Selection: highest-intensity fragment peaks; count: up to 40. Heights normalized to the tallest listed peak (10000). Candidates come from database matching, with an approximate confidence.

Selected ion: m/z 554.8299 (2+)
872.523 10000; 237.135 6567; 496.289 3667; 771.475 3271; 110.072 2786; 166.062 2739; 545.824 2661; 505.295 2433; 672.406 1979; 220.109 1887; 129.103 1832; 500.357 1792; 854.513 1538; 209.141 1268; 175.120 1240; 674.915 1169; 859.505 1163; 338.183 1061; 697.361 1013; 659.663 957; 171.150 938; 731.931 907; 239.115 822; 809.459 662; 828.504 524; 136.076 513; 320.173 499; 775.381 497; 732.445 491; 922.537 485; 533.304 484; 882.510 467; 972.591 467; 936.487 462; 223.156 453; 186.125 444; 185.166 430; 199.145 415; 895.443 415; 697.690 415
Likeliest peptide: VHTVGDILVR
How sure: 99%
Next best: none close
Modifications: none
Error: +4.7 ppm
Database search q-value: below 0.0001
Measured neutral mass: 1107.645 Da
Labelled peaks:
110.072	imm. H
175.120	y1+
209.141	a2+
237.135	b2+
239.115	int(HT)
320.173	b3-H2O+
338.183	b3+
496.289	y9-H2O++
500.357	y4+
505.295	y9++
545.824	parent-H2O++
672.406	y6+
771.475	y7+
854.513	y8-H2O+
872.523	y8+

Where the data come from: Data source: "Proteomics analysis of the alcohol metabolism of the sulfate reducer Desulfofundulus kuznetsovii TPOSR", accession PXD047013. The biological source of the sample is Desulfofundulus sp. TPOSR. Sample conditions: strain: TPOSR (DSM 110707); genome: GCF_011393055.1; material: cells; treatment: lactate (20 mM) as electron donor; time: mid-exponential phase. Peptides were produced with trypsin as the protease. Acquisition details: instrument Orbitrap Exploris 480, fragmentation HCD.